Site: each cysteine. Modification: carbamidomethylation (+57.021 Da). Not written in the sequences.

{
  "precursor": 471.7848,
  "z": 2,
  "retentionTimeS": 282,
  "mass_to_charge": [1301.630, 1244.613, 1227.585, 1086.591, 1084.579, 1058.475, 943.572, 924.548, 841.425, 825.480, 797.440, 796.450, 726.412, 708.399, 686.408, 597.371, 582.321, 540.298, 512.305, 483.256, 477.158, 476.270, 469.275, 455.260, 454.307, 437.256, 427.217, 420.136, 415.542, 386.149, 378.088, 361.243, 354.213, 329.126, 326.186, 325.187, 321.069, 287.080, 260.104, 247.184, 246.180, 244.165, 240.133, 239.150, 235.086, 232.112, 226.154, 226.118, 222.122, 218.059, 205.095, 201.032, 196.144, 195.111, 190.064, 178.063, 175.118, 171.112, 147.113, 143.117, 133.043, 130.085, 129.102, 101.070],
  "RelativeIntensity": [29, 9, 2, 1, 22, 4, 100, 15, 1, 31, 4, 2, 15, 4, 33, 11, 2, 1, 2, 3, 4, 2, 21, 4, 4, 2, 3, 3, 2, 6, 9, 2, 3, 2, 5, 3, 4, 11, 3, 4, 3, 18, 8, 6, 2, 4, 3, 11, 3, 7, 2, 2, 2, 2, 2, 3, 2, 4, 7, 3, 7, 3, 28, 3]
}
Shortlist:
#1 KQPLDTLK (confidence 90%)
PTMs: none
Molecular formula: C42H75N11O13
Precursor mass error: +0.5 ppm
Matched intensity: 19%
Bond coverage: 5 of 7
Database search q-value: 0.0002
Fragment annotation: 147.113 [y1+]; 361.243 [y3+]; 476.270 [y4+]; 686.408 [y6+]; 354.213 [b3+]; 582.321 [b5+]; 796.450 [b7+]; 129.102 [y1-H2O+]; 130.085 [y1-NH3+]; 797.440 [y7-NH3+]; 239.150 [b2-H2O+]; 240.133 [b2-NH3+]; 101.070 [imm. Q]

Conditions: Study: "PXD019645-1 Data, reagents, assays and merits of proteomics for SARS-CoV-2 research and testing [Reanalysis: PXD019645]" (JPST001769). Protease: trypsin. Tandem mass spectra were obtained on Orbitrap Fusion Lumos.